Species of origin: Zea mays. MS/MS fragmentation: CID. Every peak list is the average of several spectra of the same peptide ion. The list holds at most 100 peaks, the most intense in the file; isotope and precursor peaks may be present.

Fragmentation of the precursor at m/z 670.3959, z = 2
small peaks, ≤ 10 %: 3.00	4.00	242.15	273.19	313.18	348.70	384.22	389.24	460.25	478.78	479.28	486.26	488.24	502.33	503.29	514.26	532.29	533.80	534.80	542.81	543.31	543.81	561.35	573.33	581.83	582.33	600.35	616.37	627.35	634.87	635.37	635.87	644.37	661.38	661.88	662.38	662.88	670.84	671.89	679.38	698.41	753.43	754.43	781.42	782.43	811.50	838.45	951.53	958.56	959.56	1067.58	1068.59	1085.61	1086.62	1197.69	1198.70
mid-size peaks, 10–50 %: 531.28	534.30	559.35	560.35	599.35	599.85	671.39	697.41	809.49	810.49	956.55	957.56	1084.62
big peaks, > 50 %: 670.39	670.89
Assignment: AALQFLHGLTLR
Match probability: 99%
Alternatives: none found
Molecular formula: C62H102N18O15 | Monoisotopic mass: 1338.7772 Da
Ion assignments: 242.15 [int(LQ)]; 313.18 [int(ALQ)]; 348.70 [y6^2]; 384.22 [b4]; 389.24 [y3]; 460.25 [int(ALQF)]; 478.78 [y8^2]; 479.28 [y8^2 iso1]; 502.33 [y4]; 503.29 [a5]; 514.26 [b5-NH3]; 531.28 [b5]; 532.29 [b5 iso1]; 533.80 [y9-H2O^2]; 534.30 [y9-NH3^2]; 534.80 [y9-NH3^2 iso1]; 542.81 [y9^2]; 543.31 [y9^2 iso1]; 543.81 [y9^2 iso2]; 559.35 [y5]; 560.35 [y5 iso1]; 561.35 [y5 iso2]; 599.35 [y10^2]; 599.85 [y10^2 iso1]; 600.35 [y10^2 iso2]; 616.37 [a6]; 634.87 [y11^2]; 635.37 [y11^2 iso1]; 635.87 [y11^2 iso2]; 644.37 [b6]; 661.38 [prec-H2O^2]; 661.88 [prec-NH3^2]; 662.38 [prec-NH3^2 iso1]; 662.88 [prec-NH3^2 iso2]; 670.39 [prec^2]; 670.89 [prec^2 iso1]; 671.39 [prec^2 iso2]; 671.89 [prec^2 iso3]; 679.38 [y6-NH3]; 753.43 [a7]; 754.43 [a7 iso1]; 781.42 [b7]; 782.43 [b7 iso1]; 809.49 [y7]; 810.49 [y7 iso1]; 811.50 [y7 iso2]; 838.45 [b8]; 951.53 [b9]; 956.55 [y8]; 957.56 [y8 iso1]; 958.56 [y8 iso2]; 959.56 [y8 iso3]; 1067.58 [y9-NH3]; 1068.59 [y9-NH3 iso1]; 1084.62 [y9]; 1085.61 [y9 iso1]; 1086.62 [y9 iso2]; 1197.69 [y10]; 1198.70 [y10 iso1]